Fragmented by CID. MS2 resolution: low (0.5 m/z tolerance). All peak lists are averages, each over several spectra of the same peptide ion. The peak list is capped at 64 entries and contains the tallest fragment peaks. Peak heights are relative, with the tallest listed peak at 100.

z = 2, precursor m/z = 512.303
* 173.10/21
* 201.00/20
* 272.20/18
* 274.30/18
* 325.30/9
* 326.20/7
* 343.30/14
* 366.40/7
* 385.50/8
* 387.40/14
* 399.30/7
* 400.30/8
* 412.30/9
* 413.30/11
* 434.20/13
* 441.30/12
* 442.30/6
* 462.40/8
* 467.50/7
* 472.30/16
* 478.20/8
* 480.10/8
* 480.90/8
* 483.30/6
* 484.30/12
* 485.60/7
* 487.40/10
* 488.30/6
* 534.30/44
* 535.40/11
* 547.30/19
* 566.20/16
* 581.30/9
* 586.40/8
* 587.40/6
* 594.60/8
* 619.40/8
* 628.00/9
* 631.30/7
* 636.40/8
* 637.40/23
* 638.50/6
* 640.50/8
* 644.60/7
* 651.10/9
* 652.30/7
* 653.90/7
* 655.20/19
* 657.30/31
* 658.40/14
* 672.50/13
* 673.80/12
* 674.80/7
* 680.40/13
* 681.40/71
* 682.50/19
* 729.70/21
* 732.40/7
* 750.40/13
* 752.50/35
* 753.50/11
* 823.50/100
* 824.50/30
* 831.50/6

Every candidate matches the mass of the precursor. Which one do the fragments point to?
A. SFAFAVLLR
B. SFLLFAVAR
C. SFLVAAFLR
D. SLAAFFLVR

D - SLAAFFLVR. Totals of matched b and y ions: 0 for A, 0 for B, 0 for C and 12 for D.

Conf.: confident, 99%
Matched peaks: 173.10 (a2), 201.00 (b2), 272.20 (b3), 274.30 (y2), 325.30 (b4-18), 343.30 (b4), 387.40 (y3), 412.30 (y7^2), 472.30 (b5-18), 534.30 (y4), 535.40 (y4 iso1), 619.40 (b6-18), 637.40 (b6), 638.50 (b6 iso1), 681.40 (y5), 682.50 (y5 iso1), 732.40 (b7-18), 750.40 (b7), 752.50 (y6), 753.50 (y6 iso1), 823.50 (y7), 824.50 (y7 iso1), 831.50 (b8-18)